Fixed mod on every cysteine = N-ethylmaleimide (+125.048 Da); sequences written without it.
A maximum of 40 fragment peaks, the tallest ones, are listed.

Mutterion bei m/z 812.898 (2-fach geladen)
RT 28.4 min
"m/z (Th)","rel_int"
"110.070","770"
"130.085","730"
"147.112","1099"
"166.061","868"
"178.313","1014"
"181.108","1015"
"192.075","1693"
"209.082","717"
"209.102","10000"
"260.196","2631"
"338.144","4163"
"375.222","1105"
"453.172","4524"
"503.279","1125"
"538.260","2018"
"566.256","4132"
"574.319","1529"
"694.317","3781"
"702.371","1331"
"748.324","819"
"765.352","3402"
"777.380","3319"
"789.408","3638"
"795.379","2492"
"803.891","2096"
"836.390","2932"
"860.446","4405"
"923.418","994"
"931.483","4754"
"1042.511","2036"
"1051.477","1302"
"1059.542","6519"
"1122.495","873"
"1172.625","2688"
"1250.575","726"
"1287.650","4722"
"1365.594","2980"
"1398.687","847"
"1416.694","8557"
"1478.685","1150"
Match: AHEDIQAASQAQDIK, 0.99
Matched intensity: 93%; Backbone bonds with an ion: 14 of 14; Neutral mass: 1623.781 Da
Identified fragments: y1+ 147.112; y2+ 260.196; y3+ 375.222; y4+ 503.279; y5+ 574.319; y6+ 702.371; y7+ 789.408; y8+ 860.446; y9+ 931.483; y10+ 1059.542; y11+ 1172.625; y12+ 1287.650; y13+ 1416.694; y14++ 777.380; b2+ 209.102; b3+ 338.144; b4+ 453.172; b5+ 566.256; b6+ 694.317; b7+ 765.352; b8+ 836.390; b9+ 923.418; b10+ 1051.477; b12+ 1250.575; b13+ 1365.594; b14+ 1478.685; y1-NH3+ 130.085; y10-NH3+ 1042.511; y13-H2O+ 1398.687; b7-NH3+ 748.324; a2+ 181.108; a5+ 538.260; precursor-H2O++ 803.891; imm H 110.070

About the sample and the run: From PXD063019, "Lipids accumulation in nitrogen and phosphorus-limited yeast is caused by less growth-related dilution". The study's record names Yarrowia lipolytica and Rhodotorula toruloides. Conditions of this sample: strain: IFO0880; material: cells; method: label-free data-dependent acquisition, Orbitrap Fusion Lumos. Digest: trypsin. Precursor fragmentation: HCD.